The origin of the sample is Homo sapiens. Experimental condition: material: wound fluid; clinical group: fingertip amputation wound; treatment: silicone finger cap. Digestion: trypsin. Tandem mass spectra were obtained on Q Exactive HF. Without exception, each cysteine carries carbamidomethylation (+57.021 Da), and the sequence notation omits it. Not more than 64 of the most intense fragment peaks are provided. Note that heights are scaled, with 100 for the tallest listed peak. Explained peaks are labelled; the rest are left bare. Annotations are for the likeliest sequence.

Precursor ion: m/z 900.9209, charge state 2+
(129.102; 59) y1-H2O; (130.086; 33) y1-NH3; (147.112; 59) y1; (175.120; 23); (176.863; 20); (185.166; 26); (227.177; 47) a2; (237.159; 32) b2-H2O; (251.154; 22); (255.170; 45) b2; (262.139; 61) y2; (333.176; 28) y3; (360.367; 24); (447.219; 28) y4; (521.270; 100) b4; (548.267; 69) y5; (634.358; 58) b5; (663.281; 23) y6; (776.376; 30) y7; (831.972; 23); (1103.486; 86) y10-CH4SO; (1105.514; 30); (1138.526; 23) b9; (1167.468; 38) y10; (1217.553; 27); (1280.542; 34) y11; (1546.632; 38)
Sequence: (ac)-VIEHIM(ox)EDLDTNADK
Conf.: probable, 85%
Competing matches: other [outside chance, 15%]
PTMs: acetylation on the N-terminus and oxidation on M6
Formula: C75H121N19O30S
Mass error: +1.4 ppm
Intensity explained: 79%
Bond coverage: 10 of 14
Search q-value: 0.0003
From protein: Protein S100-A9 (S100A9, P06702)
Protein's organism: Homo sapiens
Order not shown by the fragments: V1-I2, E3-H4, M6-D8